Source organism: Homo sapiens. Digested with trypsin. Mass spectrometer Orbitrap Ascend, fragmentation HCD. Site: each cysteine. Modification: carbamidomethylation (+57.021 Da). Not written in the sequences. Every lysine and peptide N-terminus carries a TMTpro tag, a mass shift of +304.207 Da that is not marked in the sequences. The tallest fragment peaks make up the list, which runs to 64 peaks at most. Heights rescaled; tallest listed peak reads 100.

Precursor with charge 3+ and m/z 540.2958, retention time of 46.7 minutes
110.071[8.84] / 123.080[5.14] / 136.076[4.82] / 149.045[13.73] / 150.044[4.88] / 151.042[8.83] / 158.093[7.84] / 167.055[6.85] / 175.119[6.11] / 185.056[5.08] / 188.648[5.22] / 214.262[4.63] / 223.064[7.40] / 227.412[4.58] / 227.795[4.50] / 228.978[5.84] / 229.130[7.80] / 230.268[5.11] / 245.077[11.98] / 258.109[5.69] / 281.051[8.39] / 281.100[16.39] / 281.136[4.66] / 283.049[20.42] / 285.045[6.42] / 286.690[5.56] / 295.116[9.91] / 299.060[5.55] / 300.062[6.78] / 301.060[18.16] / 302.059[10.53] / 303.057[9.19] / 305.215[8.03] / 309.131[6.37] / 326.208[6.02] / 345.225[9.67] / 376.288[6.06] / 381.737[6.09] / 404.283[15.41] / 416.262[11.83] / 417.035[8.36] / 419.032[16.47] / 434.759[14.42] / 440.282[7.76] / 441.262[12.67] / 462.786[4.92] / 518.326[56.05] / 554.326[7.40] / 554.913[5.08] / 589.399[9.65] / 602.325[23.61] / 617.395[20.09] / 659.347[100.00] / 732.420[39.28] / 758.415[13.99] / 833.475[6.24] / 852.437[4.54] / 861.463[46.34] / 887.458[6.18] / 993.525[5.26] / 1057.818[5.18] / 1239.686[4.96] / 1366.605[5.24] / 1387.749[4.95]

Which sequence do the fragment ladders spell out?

Converting the precursor at m/z 540.2958 (3+) to neutral mass gives 1617.866 Da.

Take water plus a proton (19.018) as the start and read the y series from the C-terminus:
y1 175.119: +156.101 = R
y3 345.225: +170.106 = a gap, perhaps A + V, or G + L/I
y4 416.262: +71.037 = A
y(n) 602.325: +186.063 = a gap, perhaps W, or A + D, or E + G
y(n) 659.347: +57.022 = G
y(n) 758.415: +99.068 = V
y(n) 887.458: +129.043 = E
Last y -> MH+ (whole peptide): 731.41 = a gap, not read here

b ladder from the N-terminus, baseline proton = 1.007:
b1 404.283: +403.276 = V with the terminal +304.21
b2 518.326: +114.043 = N
b3 617.395: +99.069 = V
b4 732.420: +115.025 = D
b5 861.463: +129.043 = E
b(n) 1387.749: +526.286 = a gap, not read here
Last b ion to MH+ minus water: 213.11 = a gap, perhaps G + R, or N + V

From b 1387.749, y 345.225 and the neutral mass: 113.09 = L/I
From b 1387.749, y 175.119 and the neutral mass: 57.01 = G

From these steps alone: VNVDEVG[186.063]ALGR. Any L could be I.

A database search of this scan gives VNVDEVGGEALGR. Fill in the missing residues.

186.063 = GE (calculated 186.064)
Peptide mass: 1617.865 Da (calculated).

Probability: 0.99
Peak annotations:
* 158.09 = y1-NH3
* 175.12 = y1
* 245.08 = int. DE
* 258.11 = int. GEA
* 305.22 = intact tag
* 345.23 = y3
* 376.29 = a1
* 404.28 = b1
* 416.26 = y4
* 518.33 = b2
* 589.40 = a3
* 602.33 = y6
* 617.40 = b3
* 659.35 = y7
* 732.42 = b4
* 758.42 = y8
* 861.46 = b5
* 887.46 = y9
* 1387.75 = b11